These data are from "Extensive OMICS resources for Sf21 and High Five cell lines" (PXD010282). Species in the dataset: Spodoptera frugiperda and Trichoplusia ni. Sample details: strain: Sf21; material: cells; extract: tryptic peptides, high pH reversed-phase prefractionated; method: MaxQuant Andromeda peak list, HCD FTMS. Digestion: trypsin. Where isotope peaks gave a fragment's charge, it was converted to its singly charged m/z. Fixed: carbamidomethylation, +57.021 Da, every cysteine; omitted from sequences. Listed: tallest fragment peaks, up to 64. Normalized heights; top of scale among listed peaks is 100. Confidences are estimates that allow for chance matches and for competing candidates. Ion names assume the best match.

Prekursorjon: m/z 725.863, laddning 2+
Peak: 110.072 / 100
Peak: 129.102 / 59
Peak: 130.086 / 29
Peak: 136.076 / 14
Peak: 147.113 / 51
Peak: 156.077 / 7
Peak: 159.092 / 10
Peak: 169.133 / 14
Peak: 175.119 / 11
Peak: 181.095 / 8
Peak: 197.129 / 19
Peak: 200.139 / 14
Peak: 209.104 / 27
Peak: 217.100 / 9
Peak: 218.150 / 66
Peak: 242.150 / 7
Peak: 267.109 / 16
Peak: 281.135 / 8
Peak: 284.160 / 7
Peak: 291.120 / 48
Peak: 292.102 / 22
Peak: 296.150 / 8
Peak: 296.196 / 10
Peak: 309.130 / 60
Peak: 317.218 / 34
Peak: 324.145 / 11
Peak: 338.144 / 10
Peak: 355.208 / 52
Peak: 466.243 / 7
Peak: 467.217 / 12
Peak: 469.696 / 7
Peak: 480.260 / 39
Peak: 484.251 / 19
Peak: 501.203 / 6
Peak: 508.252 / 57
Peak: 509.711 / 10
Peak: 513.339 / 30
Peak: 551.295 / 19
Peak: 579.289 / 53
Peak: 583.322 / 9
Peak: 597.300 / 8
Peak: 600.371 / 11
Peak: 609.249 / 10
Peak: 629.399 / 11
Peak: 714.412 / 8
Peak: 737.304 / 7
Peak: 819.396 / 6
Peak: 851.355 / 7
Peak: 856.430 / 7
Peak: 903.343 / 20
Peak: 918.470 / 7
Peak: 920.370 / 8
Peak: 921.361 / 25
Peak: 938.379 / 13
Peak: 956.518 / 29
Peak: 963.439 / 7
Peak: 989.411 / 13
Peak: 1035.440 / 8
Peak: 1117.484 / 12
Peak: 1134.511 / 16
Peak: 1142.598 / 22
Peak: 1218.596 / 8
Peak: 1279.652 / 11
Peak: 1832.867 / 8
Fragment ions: imm H at 110.072 | y2 at 218.150 | b3 at 309.130 | y1-H2O at 129.102 | y1 at 147.113 | b3-H2O at 291.120 | y3 at 317.218 | y5 at 513.339 | y1-NH3 at 130.086 | y9 at 956.518 | b8-NH3 at 921.361 | b3-NH3 at 292.102 | y10 at 1142.598 | int(PV) at 197.129 | b10 at 1134.511 | y2-H2O at 200.139 | int(PV-CO) at 169.133 | b8 at 938.379 | b10-NH3 at 1117.484 | y11 at 1279.652 | int(HW) at 324.145 | y6 at 600.371 | b9-NH3^2+ at 509.711 | b5 at 609.249 | imm W at 159.092 | int(PVV) at 296.196 | a3 at 281.135 | y7 at 714.412 | b8-H2O at 920.370 | int(HW-CO) at 296.150 | b9 at 1035.440 | b8^2+ at 469.696 | int(SPV) at 284.160 | b7 at 851.355 | b6 at 737.304
Hits: {"GNHWNQNSPVVAK": "99%"}
Formula: C63H95N21O19
Monoisotopic mass: 1449.7113 Da
Backbone bonds with an ion: 11 of 12
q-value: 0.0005
Organism: Spodoptera frugiperda
Precursor neutral mass: 1449.711 Da
Order not shown by the fragments: G1-N2